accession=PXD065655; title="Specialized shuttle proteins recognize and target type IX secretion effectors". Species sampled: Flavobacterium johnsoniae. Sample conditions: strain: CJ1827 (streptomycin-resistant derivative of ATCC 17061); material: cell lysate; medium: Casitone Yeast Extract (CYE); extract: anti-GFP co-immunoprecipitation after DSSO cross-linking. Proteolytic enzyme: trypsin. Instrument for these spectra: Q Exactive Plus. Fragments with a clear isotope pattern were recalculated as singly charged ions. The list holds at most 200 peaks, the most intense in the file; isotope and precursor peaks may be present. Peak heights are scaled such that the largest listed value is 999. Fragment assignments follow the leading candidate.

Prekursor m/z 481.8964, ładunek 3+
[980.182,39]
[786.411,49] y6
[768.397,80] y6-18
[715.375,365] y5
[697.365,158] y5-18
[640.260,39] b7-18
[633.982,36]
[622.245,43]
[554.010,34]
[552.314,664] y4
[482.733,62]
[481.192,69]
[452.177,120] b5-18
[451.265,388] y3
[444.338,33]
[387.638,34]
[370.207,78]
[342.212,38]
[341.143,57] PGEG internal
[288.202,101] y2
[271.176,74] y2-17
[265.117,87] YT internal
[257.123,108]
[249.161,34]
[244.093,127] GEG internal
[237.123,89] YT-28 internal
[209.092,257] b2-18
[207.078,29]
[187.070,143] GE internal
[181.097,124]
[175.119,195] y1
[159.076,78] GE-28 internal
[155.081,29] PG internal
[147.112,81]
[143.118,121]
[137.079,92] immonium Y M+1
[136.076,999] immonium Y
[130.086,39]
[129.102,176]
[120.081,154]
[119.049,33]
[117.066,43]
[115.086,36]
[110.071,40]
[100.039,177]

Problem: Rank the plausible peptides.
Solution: EPGEGSTAYTYIR
Probability: 0.99

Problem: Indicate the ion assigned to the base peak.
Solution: The signal at m/z 136.076 is annotated immonium Y: the immonium ion of tyrosine.

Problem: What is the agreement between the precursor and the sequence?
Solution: m/z calculated: 481.8965. Resulting error: -0.3 ppm.

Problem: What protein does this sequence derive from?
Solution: Uncharacterized protein (SAMN05444388_102622, A0A1M5JNG4), residues 98 to 110; the same sequence is also encoded elsewhere (other genes: 1).

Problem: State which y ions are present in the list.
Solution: y1, y2, y3, y4, y5 and y6.